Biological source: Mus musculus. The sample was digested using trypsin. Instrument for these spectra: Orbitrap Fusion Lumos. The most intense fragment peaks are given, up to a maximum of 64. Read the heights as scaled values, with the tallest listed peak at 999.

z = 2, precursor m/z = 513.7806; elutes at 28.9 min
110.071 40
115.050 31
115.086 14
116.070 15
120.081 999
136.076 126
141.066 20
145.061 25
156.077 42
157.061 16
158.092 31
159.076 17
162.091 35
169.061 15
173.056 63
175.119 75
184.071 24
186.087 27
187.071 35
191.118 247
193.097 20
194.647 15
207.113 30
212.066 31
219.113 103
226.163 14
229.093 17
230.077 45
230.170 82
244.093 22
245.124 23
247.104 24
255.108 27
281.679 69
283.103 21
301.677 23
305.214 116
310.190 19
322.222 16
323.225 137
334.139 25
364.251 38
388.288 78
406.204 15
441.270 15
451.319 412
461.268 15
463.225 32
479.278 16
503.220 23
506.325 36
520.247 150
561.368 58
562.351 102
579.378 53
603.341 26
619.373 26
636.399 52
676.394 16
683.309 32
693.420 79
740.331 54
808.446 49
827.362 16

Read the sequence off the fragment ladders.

Converting the precursor at m/z 513.7806 (2+) to neutral mass gives 1025.547 Da.

Reading the y ions from the C-terminus, with water plus a proton (19.018) as the start:
y1 451.319: +432.301 = K(+304.21)
y2 579.378: +128.059 = Q
y3 636.399: +57.021 = G
y4 693.420: +57.021 = G
y5 808.446: +115.026 = D
The whole peptide (MH+) lies 218.11 above the last y ion, matching possibly A + F (order not shown)

Start at 1.007 (a proton) and follow the b series from the N-terminus:
b2 219.113: +218.106 = possibly A + F (order not shown)
b3 334.139: +115.026 = D

From these steps alone: <218.106>DGGQK[TMTpro].

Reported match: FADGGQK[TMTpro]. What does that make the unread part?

FA accounts for the 218.106 gap (calc. 218.106).
The whole peptide comes to 1025.547 Da, against 1025.547 measured.

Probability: 0.98
Marked peaks:
mz,ion
115.05,int. GG
120.08,immonium F
145.06,int. DG-CO
158.09,int. GQ-CO
159.08,int. AD-CO
173.06,int. DG
186.09,int. GQ
187.07,int. AD
191.12,a2+
219.11,b2+
230.08,int. DGG
244.09,int. ADG
305.21,whole tag
334.14,b3+
451.32,y1+
561.37,y2-H2O+
562.35,y2-NH3+
579.38,y2+
619.37,y3-NH3+
636.40,y3+
676.39,y4-NH3+
693.42,y4+
808.45,y5+